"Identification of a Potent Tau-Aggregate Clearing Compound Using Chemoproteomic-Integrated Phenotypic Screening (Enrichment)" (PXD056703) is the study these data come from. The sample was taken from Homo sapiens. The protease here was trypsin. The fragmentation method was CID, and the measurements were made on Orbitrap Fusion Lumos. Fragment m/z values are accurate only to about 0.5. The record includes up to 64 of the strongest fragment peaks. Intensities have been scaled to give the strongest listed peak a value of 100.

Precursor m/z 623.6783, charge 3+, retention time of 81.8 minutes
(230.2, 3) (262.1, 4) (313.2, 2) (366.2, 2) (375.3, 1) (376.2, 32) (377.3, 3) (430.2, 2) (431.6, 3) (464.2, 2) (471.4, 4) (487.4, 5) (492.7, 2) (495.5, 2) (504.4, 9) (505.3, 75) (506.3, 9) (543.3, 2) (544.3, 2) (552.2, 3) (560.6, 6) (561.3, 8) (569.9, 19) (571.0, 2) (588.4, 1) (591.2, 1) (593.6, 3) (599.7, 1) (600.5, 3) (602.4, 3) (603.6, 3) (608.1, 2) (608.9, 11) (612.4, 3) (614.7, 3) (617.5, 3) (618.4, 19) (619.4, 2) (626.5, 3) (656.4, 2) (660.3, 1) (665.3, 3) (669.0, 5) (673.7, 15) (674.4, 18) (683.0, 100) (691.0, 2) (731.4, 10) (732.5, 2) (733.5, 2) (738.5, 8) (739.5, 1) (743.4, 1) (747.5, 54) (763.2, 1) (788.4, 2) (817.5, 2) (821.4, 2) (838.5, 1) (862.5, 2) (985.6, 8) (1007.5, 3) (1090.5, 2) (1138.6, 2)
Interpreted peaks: 683.0 = b10++, 505.3 = y2, 747.5 = b11++, 376.2 = y1, 569.9 = b8++, 618.4 = y3, 673.7 = b10-H2O++, 731.4 = y4, 506.3 = y2 isotope, 504.4 = b7++, 487.4 = y2-H2O, 626.5 = b9++, 600.5 = y3-H2O, 377.3 = y1 isotope, 1007.5 = b7, 1138.6 = b8, 821.4 = b5, 366.2 = y4++, 732.5 = y4 isotope, 862.5 = y5, 619.4 = y3 isotope
First choice: K(tmt)SFNDDAMLIEK(tmt)
Confidence: 80%
Next best: (tmt)-KSFNDDAMLIEK(tmt) (confidence 10%)
The peaks do not settle the modification site.
Species: Homo sapiens